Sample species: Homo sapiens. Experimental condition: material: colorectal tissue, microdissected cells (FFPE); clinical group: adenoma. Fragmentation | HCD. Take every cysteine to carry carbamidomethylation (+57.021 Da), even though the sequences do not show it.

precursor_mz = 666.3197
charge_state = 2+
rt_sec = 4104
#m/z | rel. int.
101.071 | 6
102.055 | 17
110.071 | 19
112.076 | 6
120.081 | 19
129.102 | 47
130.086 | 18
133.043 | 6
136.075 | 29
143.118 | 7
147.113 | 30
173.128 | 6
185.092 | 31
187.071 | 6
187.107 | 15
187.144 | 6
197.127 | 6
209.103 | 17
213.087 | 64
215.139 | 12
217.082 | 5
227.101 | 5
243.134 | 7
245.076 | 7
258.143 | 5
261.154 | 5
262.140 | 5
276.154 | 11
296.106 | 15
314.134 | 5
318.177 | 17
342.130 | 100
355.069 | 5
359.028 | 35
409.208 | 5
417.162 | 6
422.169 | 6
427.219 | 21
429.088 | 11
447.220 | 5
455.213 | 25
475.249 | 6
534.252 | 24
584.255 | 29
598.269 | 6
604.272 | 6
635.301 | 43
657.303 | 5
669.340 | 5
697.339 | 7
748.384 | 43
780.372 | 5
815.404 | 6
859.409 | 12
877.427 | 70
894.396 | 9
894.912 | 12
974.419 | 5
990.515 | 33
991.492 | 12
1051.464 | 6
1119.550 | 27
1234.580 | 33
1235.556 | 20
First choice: PDEIEITSEGNK
Estimated confidence: very high, 99%
PTMs: none | Molecular formula: C55H90N14O24 | Calculated mass: 1330.6252 Da | Bond coverage: 11 of 11 | From protein: Scaffold attachment factor B1 (SAFB, Q15424) | Residues: 72-83 | Species: Homo sapiens | Neutral mass: 1330.625 Da | Order not fixed by the main ion series: none
Peaks accounted for: [(147.113, "y1"), (261.154, "y2"), (318.177, "y3"), (447.220, "y4"), (534.252, "y5"), (635.301, "y6"), (748.384, "y7"), (877.427, "y8"), (990.515, "y9"), (1119.550, "y10"), (1234.580, "y11"), (213.087, "b2"), (342.130, "b3"), (455.213, "b4"), (584.255, "b5"), (697.339, "b6"), (129.102, "y1-H2O"), (130.086, "y1-NH3"), (859.409, "y8-H2O"), (780.372, "b7-H2O"), (185.092, "a2"), (314.134, "a3"), (427.219, "a4"), (187.071, "internal-EG"), (187.144, "internal-IT-CO"), (197.127, "internal-IT-H2O"), (215.139, "internal-IT"), (217.082, "internal-SE"), (243.134, "internal-EI"), (245.076, "internal-DE"), (102.055, "imm(E)")]